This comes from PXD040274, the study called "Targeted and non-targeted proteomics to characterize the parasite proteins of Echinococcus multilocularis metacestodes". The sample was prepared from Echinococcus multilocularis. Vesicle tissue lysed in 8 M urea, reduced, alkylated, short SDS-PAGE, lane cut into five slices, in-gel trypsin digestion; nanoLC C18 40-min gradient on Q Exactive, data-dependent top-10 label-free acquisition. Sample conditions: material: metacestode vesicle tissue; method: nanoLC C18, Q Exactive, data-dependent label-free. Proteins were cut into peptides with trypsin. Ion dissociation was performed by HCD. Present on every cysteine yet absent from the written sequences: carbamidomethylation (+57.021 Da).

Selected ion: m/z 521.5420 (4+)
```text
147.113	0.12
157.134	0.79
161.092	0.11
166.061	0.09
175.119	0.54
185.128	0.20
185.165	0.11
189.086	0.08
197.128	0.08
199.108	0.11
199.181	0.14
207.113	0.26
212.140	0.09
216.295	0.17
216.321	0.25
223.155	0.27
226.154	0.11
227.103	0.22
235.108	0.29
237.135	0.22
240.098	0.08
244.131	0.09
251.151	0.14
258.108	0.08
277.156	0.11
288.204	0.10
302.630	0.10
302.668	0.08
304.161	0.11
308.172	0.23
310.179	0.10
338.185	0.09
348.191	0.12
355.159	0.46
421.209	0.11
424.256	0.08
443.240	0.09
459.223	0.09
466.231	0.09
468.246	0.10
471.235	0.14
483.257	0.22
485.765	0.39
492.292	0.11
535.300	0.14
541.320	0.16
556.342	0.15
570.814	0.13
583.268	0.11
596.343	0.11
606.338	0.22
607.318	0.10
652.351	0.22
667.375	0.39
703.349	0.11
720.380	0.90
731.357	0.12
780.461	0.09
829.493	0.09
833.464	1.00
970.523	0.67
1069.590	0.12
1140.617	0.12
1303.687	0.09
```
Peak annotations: y1 175.119 | y2 288.204 | y4 492.292 | y5 606.338 | y6 720.380 | y7 833.464 | y8 970.523 | y8^2+ 485.765 | y9 1069.590 | y9^2+ 535.300 | y10 1140.617 | y10^2+ 570.814 | y11 1303.687 | y11^2+ 652.351 | b2 185.128 | b6 667.375 | b7 780.461 | y6-17 703.349 | b4-17^2+ 197.128 | a2 157.134 | int(PE-28) 199.108 | int(YA-28) 207.113 | int(HI-28) 223.155 | int(KP) 226.154 | int(PE) 227.103 | int(YA) 235.108 | int(VH) 237.135 | int(EQ-18) 240.098 | int(HI) 251.151 | int(EQ) 258.108 | int(IY) 277.156 | int(AVH) 308.172 | int(IYA) 348.191 | int(PEQ) 355.159 | int(PEQI) 468.246 | int(YAVH) 471.235 | int(KPEQ) 483.257
Potential peptides:
#1 ALKPEQIYAVHINNGFLR (very high, 99%)
Modified residues: none; Molecular formula: C96H151N27O25; Calculated mass: 2082.1374 Da; Precursor error: +0.7 ppm; Source protein: GMP synthase (glutamine-hydrolyzing) (EmuJ_001198000, A0A068XUU5); Protein's organism: Echinococcus multilocularis; Measured neutral mass: 2082.139 Da; Residues the ladder does not order: A1-L2, K3-Q6, G15-F16